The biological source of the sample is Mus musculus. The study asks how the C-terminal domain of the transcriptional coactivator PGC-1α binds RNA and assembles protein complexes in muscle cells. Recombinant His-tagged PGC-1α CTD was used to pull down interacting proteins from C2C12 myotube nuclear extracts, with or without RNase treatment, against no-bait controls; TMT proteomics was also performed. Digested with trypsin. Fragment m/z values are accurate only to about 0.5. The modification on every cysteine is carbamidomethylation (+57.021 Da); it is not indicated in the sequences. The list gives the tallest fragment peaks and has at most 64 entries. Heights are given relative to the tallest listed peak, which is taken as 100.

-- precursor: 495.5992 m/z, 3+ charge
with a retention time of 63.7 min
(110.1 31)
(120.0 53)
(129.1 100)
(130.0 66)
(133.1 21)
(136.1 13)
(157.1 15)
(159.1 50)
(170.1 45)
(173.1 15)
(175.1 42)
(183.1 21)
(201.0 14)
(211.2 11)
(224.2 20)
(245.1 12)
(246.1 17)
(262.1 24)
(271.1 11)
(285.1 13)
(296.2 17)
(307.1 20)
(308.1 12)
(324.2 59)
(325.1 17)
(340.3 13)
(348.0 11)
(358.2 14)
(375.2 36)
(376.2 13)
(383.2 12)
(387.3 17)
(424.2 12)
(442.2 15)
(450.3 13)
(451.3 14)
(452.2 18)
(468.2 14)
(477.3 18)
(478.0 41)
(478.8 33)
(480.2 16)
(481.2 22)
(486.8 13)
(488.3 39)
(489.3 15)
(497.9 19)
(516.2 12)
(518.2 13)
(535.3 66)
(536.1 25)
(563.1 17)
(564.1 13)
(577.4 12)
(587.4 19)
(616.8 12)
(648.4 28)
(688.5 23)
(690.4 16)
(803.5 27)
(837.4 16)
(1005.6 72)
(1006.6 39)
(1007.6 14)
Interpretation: GVWHPIFLCISR (confidence 99%)
PTMs: only the fixed ones
Theoretical neutral mass: 1483.7758 Da
Protein match: ADAMTS-like protein 4 (Adamtsl4, Q80T21)
Position in protein: 647-658
Precursor neutral mass: 1483.776 Da
Fragment assignments:
mz,ion
110.1,immonium H
120.0,immonium F
129.1,a2
157.1,b2
159.1,immonium W
175.1,y1
245.1,y2-NH3
262.1,y2
358.2,y3-NH3
375.2,y3
376.2,y3 isotope
452.2,a4
480.2,b4
518.2,y4-NH3
535.3,y4
536.1,y4 isotope
577.4,b5
648.4,y5
690.4,b6
837.4,b7
1005.6,y8
1006.6,y8 isotope